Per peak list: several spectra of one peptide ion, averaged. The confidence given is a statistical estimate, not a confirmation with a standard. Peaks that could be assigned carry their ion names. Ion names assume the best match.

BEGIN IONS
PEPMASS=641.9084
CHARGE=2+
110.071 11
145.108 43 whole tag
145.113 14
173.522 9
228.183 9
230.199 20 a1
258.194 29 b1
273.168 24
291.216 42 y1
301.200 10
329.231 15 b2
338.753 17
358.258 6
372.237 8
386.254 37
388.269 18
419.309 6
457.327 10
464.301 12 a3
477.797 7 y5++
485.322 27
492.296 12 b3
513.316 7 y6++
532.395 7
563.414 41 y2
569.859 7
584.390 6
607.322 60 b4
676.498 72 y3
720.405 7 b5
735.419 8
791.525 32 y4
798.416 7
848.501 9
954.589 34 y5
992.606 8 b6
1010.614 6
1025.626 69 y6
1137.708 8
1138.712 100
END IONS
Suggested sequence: [iTRAQ4plex]-LAYDIK[iTRAQ4plex]K[iTRAQ4plex]
Certainty: secure, 99%
Other possibilities: nothing close
Modified residues: an iTRAQ 4-plex tag on the N-terminus, an iTRAQ 4-plex tag on K6 and an iTRAQ 4-plex tag on K7; Elemental formula: C52[13C]9H103N12[15N]3O14; Calculated mass: 1281.8022 Da; Share of listed intensity explained: 58%; Residues whose order the peaks leave open: none

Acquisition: The biological source of the sample is Plasmodium falciparum. Which fragmentation method? HCD.